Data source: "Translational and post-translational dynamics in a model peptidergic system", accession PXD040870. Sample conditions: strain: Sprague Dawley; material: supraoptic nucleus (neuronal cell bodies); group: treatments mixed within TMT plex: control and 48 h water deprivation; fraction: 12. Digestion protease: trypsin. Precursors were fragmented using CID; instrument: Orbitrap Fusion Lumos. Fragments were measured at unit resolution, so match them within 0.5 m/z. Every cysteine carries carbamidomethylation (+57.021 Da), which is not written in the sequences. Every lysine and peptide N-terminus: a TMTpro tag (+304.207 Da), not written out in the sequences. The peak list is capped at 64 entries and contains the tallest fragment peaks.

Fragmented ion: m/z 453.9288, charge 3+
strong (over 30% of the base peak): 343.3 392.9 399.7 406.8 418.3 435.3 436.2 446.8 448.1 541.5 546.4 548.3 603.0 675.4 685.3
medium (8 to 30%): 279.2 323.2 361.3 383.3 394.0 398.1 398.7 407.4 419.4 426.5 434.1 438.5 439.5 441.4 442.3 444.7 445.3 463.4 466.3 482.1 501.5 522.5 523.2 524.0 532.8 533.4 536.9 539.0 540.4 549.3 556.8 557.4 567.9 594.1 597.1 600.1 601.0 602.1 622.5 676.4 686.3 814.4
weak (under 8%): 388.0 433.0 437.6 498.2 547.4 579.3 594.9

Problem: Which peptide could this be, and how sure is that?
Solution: LQEHLRPY
Confidence: very strong

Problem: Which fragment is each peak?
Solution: 279.2 (y2), 343.3 (y5^2), 406.8 (b4^2), 418.3 (b1), 419.4 (b1 13C), 435.3 (y3), 448.1 (precursor-H2O^3), 541.5 (b6^2), 546.4 (b2), 547.4 (b2 13C), 548.3 (y4), 549.3 (y4 13C), 675.4 (b3), 676.4 (b3 13C), 685.3 (y5), 686.3 (y5 13C), 814.4 (y6)

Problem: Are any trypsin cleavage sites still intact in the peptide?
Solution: Count: 0.

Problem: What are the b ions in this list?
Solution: b1, b2, b3, b4 and b6.

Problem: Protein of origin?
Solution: Apolipoprotein A-IV (Apoa4, P02651), residues 131 to 138.